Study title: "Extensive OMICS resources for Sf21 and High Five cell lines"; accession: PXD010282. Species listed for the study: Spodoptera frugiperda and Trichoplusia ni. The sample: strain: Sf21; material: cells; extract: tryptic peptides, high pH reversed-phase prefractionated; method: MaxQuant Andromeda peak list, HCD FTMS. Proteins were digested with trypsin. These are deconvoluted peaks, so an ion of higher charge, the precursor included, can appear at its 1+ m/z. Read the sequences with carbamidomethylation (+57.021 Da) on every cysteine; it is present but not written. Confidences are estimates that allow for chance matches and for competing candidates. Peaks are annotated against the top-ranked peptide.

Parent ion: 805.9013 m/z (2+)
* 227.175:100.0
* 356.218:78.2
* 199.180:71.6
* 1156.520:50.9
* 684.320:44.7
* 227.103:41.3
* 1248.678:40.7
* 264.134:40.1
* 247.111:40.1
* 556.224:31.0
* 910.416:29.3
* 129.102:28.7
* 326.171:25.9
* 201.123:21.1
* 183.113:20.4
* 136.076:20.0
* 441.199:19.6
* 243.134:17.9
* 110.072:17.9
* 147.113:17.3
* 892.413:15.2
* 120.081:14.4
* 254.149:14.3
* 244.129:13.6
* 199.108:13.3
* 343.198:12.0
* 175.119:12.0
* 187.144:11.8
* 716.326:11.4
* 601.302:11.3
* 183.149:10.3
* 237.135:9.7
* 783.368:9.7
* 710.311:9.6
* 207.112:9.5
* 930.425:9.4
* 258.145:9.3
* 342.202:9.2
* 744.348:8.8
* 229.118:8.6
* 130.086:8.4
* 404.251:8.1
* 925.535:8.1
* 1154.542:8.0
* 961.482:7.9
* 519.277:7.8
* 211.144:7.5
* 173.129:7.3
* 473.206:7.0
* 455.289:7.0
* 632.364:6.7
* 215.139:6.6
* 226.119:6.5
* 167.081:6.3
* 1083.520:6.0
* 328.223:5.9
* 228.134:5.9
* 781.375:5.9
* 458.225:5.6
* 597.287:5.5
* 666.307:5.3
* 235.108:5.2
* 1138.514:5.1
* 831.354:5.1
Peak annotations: a2 at 199.180, b2 at 227.175, y2 at 247.111, internal EVP at 326.171, a3 at 328.223, internal LEV at 342.202, b3 at 356.218, internal PEVD at 441.199, b4 at 455.289, internal VDDK at 458.225, y4 at 473.206, internal PEVDD at 556.224, y5 at 601.302, internal PEVDDK at 684.320, y6 at 716.326, y7 at 831.354, y8 at 930.425, y10-H2O at 1138.514, y10 at 1156.520
Call: ILEVPEVDDKPEPM
Probability: 0.99
Modifications: none; Molecular formula: C71H115N15O25S; Bond coverage: 9 of 13; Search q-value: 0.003; Protein: Ubiquitin carboxyl-terminal hydrolase (LOC118265897, A0A2H1WNJ8); Residues: 473-486; Protein's organism: Spodoptera frugiperda